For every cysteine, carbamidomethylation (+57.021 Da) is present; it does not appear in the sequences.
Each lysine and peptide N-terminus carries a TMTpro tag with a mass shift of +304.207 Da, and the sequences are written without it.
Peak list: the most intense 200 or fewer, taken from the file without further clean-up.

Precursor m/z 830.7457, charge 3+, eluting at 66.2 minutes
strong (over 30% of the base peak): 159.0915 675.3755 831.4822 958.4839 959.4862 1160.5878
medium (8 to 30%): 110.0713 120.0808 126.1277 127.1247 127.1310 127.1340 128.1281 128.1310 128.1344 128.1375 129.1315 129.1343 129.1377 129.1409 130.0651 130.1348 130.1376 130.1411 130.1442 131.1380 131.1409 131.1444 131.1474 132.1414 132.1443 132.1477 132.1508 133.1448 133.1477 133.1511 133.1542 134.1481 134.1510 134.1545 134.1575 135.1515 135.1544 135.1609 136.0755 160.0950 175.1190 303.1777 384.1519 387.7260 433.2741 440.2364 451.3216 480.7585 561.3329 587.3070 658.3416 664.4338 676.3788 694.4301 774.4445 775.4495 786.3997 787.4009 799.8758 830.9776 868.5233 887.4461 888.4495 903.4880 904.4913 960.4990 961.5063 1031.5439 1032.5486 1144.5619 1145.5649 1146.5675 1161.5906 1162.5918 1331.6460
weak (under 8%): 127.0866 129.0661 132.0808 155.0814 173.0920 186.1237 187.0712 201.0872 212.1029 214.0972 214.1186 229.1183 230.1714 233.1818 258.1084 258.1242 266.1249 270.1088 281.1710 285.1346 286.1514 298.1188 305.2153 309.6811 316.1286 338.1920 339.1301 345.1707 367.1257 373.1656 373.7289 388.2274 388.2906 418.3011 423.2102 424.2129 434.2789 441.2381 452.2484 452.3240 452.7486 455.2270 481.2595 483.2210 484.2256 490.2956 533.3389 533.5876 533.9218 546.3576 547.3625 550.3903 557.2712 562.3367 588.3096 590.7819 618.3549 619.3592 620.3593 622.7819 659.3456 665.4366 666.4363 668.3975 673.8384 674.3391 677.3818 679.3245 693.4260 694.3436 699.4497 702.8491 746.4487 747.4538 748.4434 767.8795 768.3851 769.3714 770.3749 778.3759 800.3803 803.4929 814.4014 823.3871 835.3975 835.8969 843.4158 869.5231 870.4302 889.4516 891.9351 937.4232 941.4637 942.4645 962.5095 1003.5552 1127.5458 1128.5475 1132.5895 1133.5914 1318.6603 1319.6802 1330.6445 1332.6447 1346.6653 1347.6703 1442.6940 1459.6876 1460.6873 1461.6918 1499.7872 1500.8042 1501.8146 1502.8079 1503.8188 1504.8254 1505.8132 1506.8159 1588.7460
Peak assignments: 159.0915 = immonium W, 675.3755 = b5, 958.4839 = y8, 959.4862 = y8 iso1, 1160.5878 = b10, 1145.5649 = y9 iso1, 1161.5906 = b10 iso1, 774.4445 = b6, 1144.5619 = y9, 887.4461 = y7, 134.1481 = reporter, 888.4495 = y7 iso1, 120.0808 = immonium F, 676.3788 = b5 iso1, 135.1609 = reporter, 132.1477 = reporter, 133.1511 = reporter, 133.1542 = reporter, 134.1510 = reporter, 132.1414 = reporter, 131.1474 = reporter, 128.1375 = reporter, 132.1508 = reporter, 133.1448 = reporter, 135.1544 = reporter, 132.1443 = reporter, 130.1442 = reporter, 133.1477 = reporter, 127.1340 = reporter, 134.1575 = reporter, 903.4880 = b7, 175.1190 = y1, 658.3416 = y5, 110.0713 = immonium H, 131.1444 = reporter, 433.2741 = b1, 775.4495 = b6 iso1, 131.1409 = reporter, 126.1277 = reporter, 130.1348 = reporter, 127.1310 = reporter, 130.1411 = reporter, 131.1380 = reporter, 134.1545 = reporter, 130.1376 = reporter, 128.1344 = reporter, 129.1377 = reporter, 135.1515 = reporter, 160.0950 = immonium W iso1, 129.1315 = reporter, 129.1409 = reporter, 128.1281 = reporter, 127.1247 = reporter, 129.1343 = reporter, 128.1310 = reporter, 1031.5439 = b9, 1331.6460 = y10 iso1, 440.2364 = y3, 561.3329 = b3, 587.3070 = y4, 786.3997 = y6, 1146.5675 = y9 iso2, 1162.5918 = b10 iso2, 904.4913 = b7 iso1, 1032.5486 = b9 iso1, 787.4009 = y6 iso1, 303.1777 = y2, 659.3456 = y5 iso1, 305.2153 = whole tag, 1330.6445 = y10, 746.4487 = a6, 618.3549 = b4, 941.4637 = y8-NH3, 490.2956 = b2, 1332.6447 = y10 iso2, 889.4516 = y7 iso2, 1347.6703 = b11 iso1, 258.1084 = int(EGA), 434.2789 = b1 iso1, 942.4645 = y8-NH3 iso1, 769.3714 = y6-NH3, 870.4302 = y7-NH3, 1346.6653 = b11, 588.3096 = y4 iso1, 423.2102 = y3-NH3, 201.0872 = int(AE), 129.0661 = int(GA), 747.4538 = a6 iso1, 155.0814 = int(AT-H2O), 619.3592 = b4 iso1, 562.3367 = b3 iso1, 441.2381 = y3 iso1, 1132.5895 = a10, 1003.5552 = a9, 1133.5914 = a10 iso1, 316.1286 = int(EW), 1128.5475 = y9-NH3 iso1, 1459.6876 = y11, 266.1249 = int(HQ), 298.1188 = int(EW-H2O), 533.3389 = a3, 187.0712 = int(EG), 620.3593 = b4 iso2, 345.1707 = int(WW-CO), 1127.5458 = y9-NH3, 229.1183 = int(VE), 258.1242 = int(WA), 173.0920 = int(AT), 214.1186 = int(GGV), 373.1656 = int(WW), 424.2129 = y3-NH3 iso1, 286.1514 = y2-NH3, 770.3749 = y6-NH3 iso1, 285.1346 = int(FH), 677.3818 = b5 iso2
Sequence: QGAGGVEGAEWWATQAFHQR - very strong
PTMs: only the fixed ones
Molecular formula: C105[13C]7H161N31[15N]2O32
Calculated monoisotopic mass: 2489.2161 Da
Precursor mass error: -0.3 ppm
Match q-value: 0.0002
Protein match: Chondroitin sulfate proteoglycan 4 (CSPG4, Q6UVK1)
Protein positions: 715-734
Taxon: Homo sapiens
Precursor neutral mass: 2489.215 Da

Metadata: The sample was taken from Homo sapiens. Sample details: material: cells. Digestion enzyme: trypsin. Fragmentation was carried out by HCD.